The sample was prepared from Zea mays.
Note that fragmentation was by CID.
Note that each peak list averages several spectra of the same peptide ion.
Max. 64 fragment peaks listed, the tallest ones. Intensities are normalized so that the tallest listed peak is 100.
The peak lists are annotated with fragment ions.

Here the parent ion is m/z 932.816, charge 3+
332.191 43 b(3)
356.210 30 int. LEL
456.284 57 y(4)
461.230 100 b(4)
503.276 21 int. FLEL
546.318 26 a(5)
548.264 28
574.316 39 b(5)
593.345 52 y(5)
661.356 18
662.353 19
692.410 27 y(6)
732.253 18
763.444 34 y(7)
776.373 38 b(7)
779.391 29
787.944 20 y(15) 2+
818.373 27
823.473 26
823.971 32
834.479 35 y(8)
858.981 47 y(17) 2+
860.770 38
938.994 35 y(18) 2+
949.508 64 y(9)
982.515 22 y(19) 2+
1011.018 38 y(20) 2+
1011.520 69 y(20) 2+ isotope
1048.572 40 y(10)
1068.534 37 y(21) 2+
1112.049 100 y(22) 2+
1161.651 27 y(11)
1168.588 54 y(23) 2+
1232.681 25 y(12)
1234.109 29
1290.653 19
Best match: AFLELSDGSC(+57.02)AATLQAIVDAAVHPLAR [99%]
Mods: carbamidomethylation on C10 | Chemical formula: C122H198N34O39S | Monoisotopic mass: 2795.4276 Da | Intensity explained: 79% | Residues the ladder does not order: A1-L3, T13-Q15, P24-R27